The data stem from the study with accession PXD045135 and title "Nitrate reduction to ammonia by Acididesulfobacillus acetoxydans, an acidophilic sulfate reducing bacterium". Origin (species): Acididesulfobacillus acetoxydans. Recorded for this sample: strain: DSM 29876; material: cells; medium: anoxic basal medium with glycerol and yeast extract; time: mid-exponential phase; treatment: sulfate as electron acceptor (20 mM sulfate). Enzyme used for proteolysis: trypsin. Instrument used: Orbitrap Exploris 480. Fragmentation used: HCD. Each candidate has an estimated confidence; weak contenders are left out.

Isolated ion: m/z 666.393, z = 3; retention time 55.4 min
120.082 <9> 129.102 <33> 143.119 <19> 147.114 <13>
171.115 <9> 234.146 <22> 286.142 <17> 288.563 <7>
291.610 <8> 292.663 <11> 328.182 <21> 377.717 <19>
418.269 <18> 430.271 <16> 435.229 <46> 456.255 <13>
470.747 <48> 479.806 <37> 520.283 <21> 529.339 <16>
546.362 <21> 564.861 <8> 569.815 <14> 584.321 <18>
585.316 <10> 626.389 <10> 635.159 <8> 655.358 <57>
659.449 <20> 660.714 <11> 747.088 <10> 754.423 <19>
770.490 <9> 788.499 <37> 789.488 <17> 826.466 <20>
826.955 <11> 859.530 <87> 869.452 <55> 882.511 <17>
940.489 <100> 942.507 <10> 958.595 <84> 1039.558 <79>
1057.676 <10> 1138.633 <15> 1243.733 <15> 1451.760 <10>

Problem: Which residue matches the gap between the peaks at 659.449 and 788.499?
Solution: Spacing 129.050 -> glutamate (E), residue mass 129.043.

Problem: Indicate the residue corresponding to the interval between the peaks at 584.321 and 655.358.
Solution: The interval measures 71.037 and matches alanine (A), residue mass 71.037.

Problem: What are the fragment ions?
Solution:
y1 +K: 147.11
y2 +S: 234.15
y4 +AI: 418.27
y5 +K: 546.36
y6 +L: 659.45
y7 +E: 788.50
y8 +A: 859.53
y8(2+): 430.27
y9 +V: 958.60
y9(2+): 479.81
y10 +V: 1057.68
y10(2+): 529.34
y11(2+) +A: 564.86
y12 +D: 1243.73
b4: 456.26
b5 +Q: 584.32
b5(2+): 292.66
b6 +A: 655.36
b6(2+): 328.18
b7 +V: 754.42
b7(2+): 377.72
b8 +D: 869.45
b8(2+): 435.23
b9 +A: 940.49
b9(2+): 470.75
b10 +V: 1039.56
b10(2+): 520.28
b11 +V: 1138.63
b11(2+): 569.82
b17(2+): 882.51
y1-H2O: 129.10
y7-H2O: 770.49
p-NH3(3+): 660.71
internal GI-CO: 143.12
internal GI: 171.12
internal AVD: 286.14

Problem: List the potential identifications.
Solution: RGIEQAVDAVVAELKAISK [99%]

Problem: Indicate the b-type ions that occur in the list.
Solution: b4, b5, b6, b7, b8, b9, b10, b11 and b17.

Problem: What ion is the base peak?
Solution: m/z 940.489: b9, the first 9 residues (RGIEQAVDA), charge 1+.

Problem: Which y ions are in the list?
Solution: y1, y2, y4, y5, y6, y7, y8, y9, y10, y11 and y12.

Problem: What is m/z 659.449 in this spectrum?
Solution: Identity of m/z 659.449: y6 - the last 6 residues (LKAISK), charge 1+.